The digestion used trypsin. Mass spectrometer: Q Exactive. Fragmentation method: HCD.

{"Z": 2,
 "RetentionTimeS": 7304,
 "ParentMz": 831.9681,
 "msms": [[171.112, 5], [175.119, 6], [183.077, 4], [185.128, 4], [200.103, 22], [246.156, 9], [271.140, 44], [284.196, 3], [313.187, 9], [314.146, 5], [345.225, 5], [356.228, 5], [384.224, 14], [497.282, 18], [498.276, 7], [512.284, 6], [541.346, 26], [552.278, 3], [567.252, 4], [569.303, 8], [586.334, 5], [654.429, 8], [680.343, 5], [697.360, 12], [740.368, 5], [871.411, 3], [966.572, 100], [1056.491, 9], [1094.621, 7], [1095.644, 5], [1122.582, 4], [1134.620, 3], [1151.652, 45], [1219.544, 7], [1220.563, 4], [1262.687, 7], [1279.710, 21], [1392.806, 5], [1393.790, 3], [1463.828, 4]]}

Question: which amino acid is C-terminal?
R = arginine.

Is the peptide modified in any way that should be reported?
No.

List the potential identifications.
AQALQGQPSQLPVVAR
Conf.: 0.99
Alternatives: none

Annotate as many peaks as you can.
- 175.119: y1
- 246.156: y2
- 345.225: y3
- 541.346: y5
- 654.429: y6
- 966.572: y9
- 1094.621: y10
- 1151.652: y11
- 1279.710: y12
- 1392.806: y13
- 1463.828: y14
- 200.103: b2
- 271.140: b3
- 384.224: b4
- 512.284: b5
- 569.303: b6
- 697.360: b7
- 1122.582: b11
- 1134.620: y11-NH3
- 1262.687: y12-NH3
- 183.077: b2-NH3
- 552.278: b6-NH3
- 356.228: a4
- 185.128: internal AL
- 313.187: internal QAL
- 314.146: internal QGQ
Apparently also in the isolation window: VALC[Carbamidomethyl]YGQMNEPPGAR (2+), giving b2 171.112, b3 284.196, y5 497.282, y7 740.368, y8 871.411, y10 1056.491, y11 1219.544